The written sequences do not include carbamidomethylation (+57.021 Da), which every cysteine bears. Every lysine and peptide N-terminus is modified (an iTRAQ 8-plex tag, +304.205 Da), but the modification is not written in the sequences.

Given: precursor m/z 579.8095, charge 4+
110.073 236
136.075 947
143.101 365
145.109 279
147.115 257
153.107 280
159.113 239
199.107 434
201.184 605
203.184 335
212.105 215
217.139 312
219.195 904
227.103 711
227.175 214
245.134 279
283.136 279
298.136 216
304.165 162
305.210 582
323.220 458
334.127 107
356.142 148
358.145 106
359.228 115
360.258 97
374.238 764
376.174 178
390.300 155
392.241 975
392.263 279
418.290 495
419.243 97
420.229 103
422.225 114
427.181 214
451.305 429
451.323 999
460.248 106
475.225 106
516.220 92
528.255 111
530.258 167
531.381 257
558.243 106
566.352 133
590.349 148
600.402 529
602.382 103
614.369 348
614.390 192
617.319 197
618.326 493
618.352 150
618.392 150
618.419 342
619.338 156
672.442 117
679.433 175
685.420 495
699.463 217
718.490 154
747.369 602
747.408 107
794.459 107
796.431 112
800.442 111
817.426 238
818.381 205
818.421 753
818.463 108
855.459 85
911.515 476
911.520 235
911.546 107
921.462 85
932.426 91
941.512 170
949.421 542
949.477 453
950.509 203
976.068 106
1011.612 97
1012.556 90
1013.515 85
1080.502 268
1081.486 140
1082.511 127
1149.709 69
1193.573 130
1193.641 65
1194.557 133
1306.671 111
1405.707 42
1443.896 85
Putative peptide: SPEEAMMILVPEAYK
Reliability: confident
Elemental formula: C90[13C]14H170N22[15N]2O30S2; Intensity explained: 29%; Cleavages seen: 12 of 14; Precursor neutral mass: 2315.209 Da
What each peak is: 451.323 y1, 614.390 y2, 685.420 y3, 911.515 y5, 392.241 b1, 618.352 b3, 747.369 b4, 818.421 b5, 949.477 b6, 1080.502 b7, 1193.573 b8, 1306.671 b9, 590.349 a3, 921.462 a6, 334.127 internal AMM, 376.174 internal MMI, 427.181 internal PEEA, 136.075 immonium Y

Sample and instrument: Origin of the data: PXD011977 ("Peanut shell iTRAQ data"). organism=Arachis hypogaea. Experimental condition: run type: fraction series; material: shell; extract: high-pH reversed-phase peptide fraction; itraq channels: mixed treatment conditions. Peptides were produced with trypsin as the protease. The instrument used was TripleTOF 5600.